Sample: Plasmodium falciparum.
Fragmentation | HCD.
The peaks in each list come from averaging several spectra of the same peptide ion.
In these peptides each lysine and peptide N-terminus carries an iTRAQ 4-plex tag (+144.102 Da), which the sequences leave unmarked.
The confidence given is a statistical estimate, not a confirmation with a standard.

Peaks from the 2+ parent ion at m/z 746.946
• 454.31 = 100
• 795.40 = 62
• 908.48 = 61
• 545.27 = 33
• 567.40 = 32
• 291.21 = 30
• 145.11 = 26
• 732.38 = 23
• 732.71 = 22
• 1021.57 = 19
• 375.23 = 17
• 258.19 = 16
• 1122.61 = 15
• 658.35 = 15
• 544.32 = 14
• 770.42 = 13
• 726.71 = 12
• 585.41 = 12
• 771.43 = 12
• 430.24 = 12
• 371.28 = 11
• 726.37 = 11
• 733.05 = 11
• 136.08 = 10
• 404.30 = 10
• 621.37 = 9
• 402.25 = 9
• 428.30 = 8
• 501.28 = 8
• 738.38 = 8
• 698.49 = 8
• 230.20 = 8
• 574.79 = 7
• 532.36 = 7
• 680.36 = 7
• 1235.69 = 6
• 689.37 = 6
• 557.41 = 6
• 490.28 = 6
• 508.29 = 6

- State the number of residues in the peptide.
  Residue count: 12.

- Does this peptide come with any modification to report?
  No, none.

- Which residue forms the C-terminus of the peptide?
  Arginine [R].

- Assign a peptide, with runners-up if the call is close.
  IITIIGSFESIR - firm

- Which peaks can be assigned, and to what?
  y3 = 375.23, y6 = 738.38, y7 = 795.40, y8 = 908.48, y9 = 1021.57, y10 = 1122.61, y11 = 1235.69, b1 = 258.19, b2 = 371.28, b4 = 585.41, b5 = 698.49, b3-H2O = 454.31, b4-H2O = 567.40, a1 = 230.20, a4 = 557.41, tag ion = 145.11

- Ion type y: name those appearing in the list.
  y3, y6, y7, y8, y9, y10 and y11.

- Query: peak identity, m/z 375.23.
  Peak at m/z 375.23, assigned y3: the last 3 residues (SIR), charge 1+.

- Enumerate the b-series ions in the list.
  b1, b2, b4 and b5.